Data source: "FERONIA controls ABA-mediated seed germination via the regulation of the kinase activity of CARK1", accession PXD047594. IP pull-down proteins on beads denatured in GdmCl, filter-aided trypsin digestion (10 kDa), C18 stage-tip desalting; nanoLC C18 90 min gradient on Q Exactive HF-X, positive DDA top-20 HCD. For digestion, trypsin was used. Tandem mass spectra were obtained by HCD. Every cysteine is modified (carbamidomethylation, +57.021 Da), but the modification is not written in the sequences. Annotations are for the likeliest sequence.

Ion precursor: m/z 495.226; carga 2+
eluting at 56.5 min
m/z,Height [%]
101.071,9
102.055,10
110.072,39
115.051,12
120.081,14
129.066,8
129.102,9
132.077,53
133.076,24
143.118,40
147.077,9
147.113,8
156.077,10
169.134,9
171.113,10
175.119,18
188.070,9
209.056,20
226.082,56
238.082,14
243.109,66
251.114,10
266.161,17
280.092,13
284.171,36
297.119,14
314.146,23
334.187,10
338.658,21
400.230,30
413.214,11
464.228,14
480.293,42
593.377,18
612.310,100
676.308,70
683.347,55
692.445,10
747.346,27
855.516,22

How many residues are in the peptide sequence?
A total of 9 residues.

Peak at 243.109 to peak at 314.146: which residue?
Gap of 71.037 observed, consistent with residue mass 71.037 for alanine (A).

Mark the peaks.
175.119  y1 +R
464.228  y4 +M(+15.99)AA
676.308  y6 +PD
338.658  y6^2+
747.346  y7 +A
243.109  b2 +NQ
314.146  b3 +A
400.230  y4-64
612.310  y6-64
683.347  y7-64
226.082  b2-17
297.119  b3-17
101.071  Imm-Q

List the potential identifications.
{"NQAPDM(+15.99)AAR": 0.99}

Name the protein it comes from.
Probable receptor-like protein kinase At2g47060 (At2g47060, O80719), residues 226 to 234; the same sequence is also encoded elsewhere (other genes: 9).

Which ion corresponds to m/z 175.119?
The peak at m/z 175.119 is the ion y1, which here means the last residue (R), charge 1+.

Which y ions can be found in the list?
y1, y4, y6 and y7.

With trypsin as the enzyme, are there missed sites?
Missed sites: 0.